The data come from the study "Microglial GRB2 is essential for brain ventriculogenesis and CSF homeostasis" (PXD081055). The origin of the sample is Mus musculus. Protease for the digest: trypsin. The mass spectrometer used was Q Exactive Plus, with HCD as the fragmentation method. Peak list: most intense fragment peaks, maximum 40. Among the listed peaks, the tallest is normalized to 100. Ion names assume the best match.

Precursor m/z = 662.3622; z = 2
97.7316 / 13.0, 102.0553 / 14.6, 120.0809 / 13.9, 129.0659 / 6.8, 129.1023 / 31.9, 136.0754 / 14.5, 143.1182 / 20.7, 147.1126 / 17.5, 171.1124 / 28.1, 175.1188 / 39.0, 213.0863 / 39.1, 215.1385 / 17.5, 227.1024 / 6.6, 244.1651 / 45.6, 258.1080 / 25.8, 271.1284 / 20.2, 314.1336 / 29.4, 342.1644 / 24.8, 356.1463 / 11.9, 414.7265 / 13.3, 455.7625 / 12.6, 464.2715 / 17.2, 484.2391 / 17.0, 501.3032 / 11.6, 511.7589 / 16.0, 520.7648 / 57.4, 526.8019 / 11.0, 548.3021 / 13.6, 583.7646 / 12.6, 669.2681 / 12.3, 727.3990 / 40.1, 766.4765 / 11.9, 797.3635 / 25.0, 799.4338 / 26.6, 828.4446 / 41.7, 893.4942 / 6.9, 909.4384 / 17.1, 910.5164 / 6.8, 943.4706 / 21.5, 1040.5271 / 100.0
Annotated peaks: 147.11: y1+, 244.17: y2+, 501.30: y4+, 727.40: y6+, 828.44: y7+, 414.73: y7++, 943.47: y8+, 1040.53: y9+, 520.76: y9++, 171.11: b2+, 129.10: y1-H2O+, 511.76: y9-H2O++, 143.12: a2+, 213.09: PD internal, 227.10: PE internal, 314.13: PDT internal, 356.15: PEE internal, 484.24: PEEK internal, 669.27: PDTPEE internal, 102.06: imm E
Interpretation: GLIPDTPEEKPK
Estimated confidence: 99%
Modified residues: none
Precursor mass error: +1.3 ppm
Bonds covered: 8 of 11
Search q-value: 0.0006
Protein's organism: Mus musculus
Measured neutral mass: 1322.710 Da